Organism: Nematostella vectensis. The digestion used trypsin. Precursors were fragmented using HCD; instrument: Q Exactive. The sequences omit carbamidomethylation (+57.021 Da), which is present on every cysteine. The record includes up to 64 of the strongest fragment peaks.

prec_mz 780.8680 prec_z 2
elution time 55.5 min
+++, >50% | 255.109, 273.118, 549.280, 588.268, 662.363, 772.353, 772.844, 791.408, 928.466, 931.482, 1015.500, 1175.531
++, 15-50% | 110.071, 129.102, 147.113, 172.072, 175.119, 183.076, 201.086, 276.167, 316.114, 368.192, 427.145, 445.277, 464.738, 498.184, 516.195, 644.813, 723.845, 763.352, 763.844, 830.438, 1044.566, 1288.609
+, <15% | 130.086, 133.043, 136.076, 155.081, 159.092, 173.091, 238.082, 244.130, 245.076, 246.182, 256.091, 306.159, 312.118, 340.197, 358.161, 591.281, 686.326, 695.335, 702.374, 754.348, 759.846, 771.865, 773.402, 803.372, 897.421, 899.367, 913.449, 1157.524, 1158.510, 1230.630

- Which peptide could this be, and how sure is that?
  1. NGTICSHELGSVMR (prob. 99%)

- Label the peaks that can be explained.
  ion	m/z
immonium H	110.071
immonium C(cam)	133.043
b2	172.072
y1	175.119
int. GSV	244.130
b3-H2O	255.109
b3-NH3	256.091
b3	273.118
y2	306.159
b4-H2O	368.192
y8++	464.738
y5	549.280
y10++	588.268
y11++	644.813
y6	662.363
y12-H2O++	686.326
y12++	695.335
y13++	723.845
prec-H2O++	771.865
prec-NH3++	772.353
y7-H2O	773.402
y7	791.408
b8	899.367
y8	928.466
y9	1015.500
y10-H2O	1157.524
y10-NH3	1158.510
y10	1175.531
y11	1288.609

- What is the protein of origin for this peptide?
  EF-hand domain-containing protein (NEMVEDRAFT_v1g236522, A7RPP0), residues 25 to 38.